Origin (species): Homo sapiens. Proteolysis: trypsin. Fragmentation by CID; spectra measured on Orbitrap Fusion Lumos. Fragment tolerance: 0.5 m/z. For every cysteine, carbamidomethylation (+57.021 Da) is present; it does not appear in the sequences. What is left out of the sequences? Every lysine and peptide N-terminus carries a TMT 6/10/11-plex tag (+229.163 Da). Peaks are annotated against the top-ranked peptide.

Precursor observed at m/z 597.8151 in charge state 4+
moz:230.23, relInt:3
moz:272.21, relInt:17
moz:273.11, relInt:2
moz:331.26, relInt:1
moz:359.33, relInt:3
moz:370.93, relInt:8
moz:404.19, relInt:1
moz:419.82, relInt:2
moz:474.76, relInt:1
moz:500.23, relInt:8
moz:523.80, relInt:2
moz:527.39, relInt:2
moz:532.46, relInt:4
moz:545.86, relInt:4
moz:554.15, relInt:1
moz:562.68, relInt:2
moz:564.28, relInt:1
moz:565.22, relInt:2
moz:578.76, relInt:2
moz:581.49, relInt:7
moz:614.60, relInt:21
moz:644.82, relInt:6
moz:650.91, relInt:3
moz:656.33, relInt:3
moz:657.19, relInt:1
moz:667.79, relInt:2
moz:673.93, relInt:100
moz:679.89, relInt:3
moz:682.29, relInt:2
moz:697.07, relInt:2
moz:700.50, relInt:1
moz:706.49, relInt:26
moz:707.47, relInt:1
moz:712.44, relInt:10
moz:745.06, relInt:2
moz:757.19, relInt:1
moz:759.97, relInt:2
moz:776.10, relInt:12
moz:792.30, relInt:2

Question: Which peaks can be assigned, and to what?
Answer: 673.93 (b14-H3PO4^3), 706.49 (b14^3 or b15-H3PO4^3), 614.60 (b7^2), 272.21 (y2), 776.10 (b10^2), 370.93 (y6-H3PO4^2), 581.49 (y9^2), 532.46 (y9-H3PO4^2), 656.33 (b4), 359.33 (b1), 419.82 (y6^2), 759.97 (y10^2), 657.19 (b4 M+1)

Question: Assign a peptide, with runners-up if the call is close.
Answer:
* EPAETLKPPEGWRS[+79.9663]PR - 99%

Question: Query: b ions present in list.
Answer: b1, b4, b7 and b10.

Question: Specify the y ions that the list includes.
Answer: y2, y6, y9 and y10.

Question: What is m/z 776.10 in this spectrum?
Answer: That peak, m/z 776.10, is b10^2: the first 10 residues (EPAETLKPPE), charge 2+.